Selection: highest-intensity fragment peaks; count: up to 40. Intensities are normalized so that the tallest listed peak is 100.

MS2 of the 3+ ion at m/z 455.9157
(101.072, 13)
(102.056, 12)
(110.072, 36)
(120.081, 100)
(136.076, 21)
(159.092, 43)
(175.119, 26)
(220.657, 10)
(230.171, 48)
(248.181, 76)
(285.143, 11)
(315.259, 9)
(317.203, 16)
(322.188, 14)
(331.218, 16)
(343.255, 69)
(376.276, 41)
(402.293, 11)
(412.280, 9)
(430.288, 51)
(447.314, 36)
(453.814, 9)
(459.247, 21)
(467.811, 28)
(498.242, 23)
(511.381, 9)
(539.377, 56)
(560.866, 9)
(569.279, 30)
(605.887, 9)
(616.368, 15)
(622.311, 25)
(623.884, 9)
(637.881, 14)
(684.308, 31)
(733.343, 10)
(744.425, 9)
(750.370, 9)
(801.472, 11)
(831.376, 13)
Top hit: [+229.1629]-TVWQYHFR
Match confidence: very strong, 99%
Formula: C63[13C]4H93N16[15N]O14 | Calculated monoisotopic mass: 1364.7192 Da | Mass error: +4.4 ppm | Share of listed intensity explained: 48% | Bonds covered: 7 of 7 | Measured neutral mass: 1364.725 Da | Order taken from the database: none
Peak labels: {"120.081": "imm F", "430.288": "b2", "230.171": "tag ion", "159.092": "imm W", "110.072": "imm H", "175.119": "y1", "622.311": "y4", "136.076": "imm Y", "459.247": "y3", "331.218": "b1", "616.368": "b3", "322.188": "y2", "101.072": "imm Q", "402.293": "a2", "733.343": "y5-NH3", "744.425": "b4", "412.280": "b2-H2O", "750.370": "y5"}

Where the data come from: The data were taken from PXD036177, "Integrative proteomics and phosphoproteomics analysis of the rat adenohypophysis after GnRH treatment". The sample material stems from Rattus norvegicus. The sample: material: adenohypophysis; multiplexed conditions: negative control and GnRH (gonadorelin) treated. Cleaved with trypsin. Fragmentation by HCD; spectra measured on Q Exactive HF.